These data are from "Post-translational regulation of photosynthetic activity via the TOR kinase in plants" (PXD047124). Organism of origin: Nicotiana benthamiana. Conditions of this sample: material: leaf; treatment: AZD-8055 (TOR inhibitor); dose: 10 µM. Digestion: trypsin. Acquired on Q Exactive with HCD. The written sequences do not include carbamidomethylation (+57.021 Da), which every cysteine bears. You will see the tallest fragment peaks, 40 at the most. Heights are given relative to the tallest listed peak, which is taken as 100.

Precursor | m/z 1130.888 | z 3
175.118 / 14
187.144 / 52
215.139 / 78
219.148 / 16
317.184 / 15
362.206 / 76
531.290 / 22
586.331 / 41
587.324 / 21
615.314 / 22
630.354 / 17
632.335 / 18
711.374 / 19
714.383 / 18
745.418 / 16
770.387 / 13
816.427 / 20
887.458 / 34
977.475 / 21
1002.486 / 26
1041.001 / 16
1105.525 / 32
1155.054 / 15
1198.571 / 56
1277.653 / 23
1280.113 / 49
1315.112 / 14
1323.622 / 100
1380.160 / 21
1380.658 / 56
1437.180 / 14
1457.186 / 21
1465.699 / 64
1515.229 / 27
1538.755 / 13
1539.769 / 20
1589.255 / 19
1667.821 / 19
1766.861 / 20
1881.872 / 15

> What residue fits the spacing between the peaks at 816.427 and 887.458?
The gap is 71.031, which matches alanine (A), residue mass 71.037.

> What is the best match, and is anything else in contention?
#1 TLFVGNLSYSVEQADVENFFKDAGEVQEVR [almost certain]

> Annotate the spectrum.
1323.622 is y23++ | 215.139 is b2 | 362.206 is b3 | 1465.699 is y26++ | 1198.571 is y21++ | 1380.658 is y24++ iso1 | 187.144 is a2 | 1280.113 is y22++ | 887.458 is y8 | 1105.525 is y19++ | 1515.229 is y27++ | 1002.486 is y9 | 1277.653 is y11 | 615.314 is b6-NH3 | 531.290 is y4 | 1380.160 is y24++ | 1457.186 is y26-NH3++ | 816.427 is y7 | 1539.769 is y13 iso1 | 1766.861 is y15 | 1667.821 is y14 | 632.335 is b6 | 630.354 is y5 | 745.418 is b7 | 1041.001 is y18++ | 1881.872 is y16 | 1155.054 is y20++ | 1437.180 is y25++ | 175.118 is y1 | 1315.112 is y23-NH3++ | 1538.755 is y13

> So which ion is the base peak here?
The ion observed at m/z 1323.622 is y23++. It represents the last 23 residues (SYSVEQADVENFFKDAGEVQEVR), charge 2+.

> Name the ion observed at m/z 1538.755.
m/z 1538.755 represents y13, namely the last 13 residues (NFFKDAGEVQEVR), charge 1+.

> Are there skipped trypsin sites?
1 missed: after K21.

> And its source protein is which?
Nucleolin 1 isoform X1 (LOC104227888, A0A1U7WV45, Nicotiana sylvestris), residues 365 to 394; number of other genes with the same peptide: 3.